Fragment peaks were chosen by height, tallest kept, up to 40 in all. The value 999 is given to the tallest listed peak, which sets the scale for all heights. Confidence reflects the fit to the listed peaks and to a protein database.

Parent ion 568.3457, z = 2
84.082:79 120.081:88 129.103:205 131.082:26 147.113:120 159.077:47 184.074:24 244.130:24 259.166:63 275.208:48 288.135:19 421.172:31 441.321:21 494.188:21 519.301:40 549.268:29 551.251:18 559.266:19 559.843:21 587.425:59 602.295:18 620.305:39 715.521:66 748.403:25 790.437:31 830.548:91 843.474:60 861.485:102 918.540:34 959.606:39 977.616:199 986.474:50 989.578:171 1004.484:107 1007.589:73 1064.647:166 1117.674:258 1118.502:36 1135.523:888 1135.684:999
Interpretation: ASFDKAKLKK (confident)
Chemical formula: C52H90N14O14
Calculated monoisotopic mass: 1134.6761 Da
Mass error: +0.7 ppm
Share of listed intensity explained: 62%
Bonds covered: 9 of 9
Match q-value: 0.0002
Species: Homo sapiens
Measured neutral mass: 1134.677 Da
Residues the ladder does not order: none
Peak labels:
  84.08 immonium K-NH3
  120.08 immonium F
  129.10 y1-H2O
  131.08 a2
  147.11 y1
  159.08 b2
  275.21 y2
  288.14 b3-H2O
  421.17 b4
  441.32 internal KAKL
  549.27 b5
  587.43 y5
  602.30 b6-H2O
  620.31 b6
  715.52 y6
  748.40 b7
  830.55 y7
  843.47 b8-H2O
  861.49 b8
  959.61 y8-H2O
  977.62 y8
  989.58 b9
  1064.65 y9
  1135.68 p

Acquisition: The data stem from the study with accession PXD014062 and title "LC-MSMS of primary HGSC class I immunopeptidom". The sample was taken from Homo sapiens. Sample details: material: ovarian tumor tissue; clinical group: high-grade serous ovarian carcinoma; extract: MHC class I immunoprecipitated peptides (W6/32). The peptides were not produced by a protease digestion step. Measured on Q Exactive HF.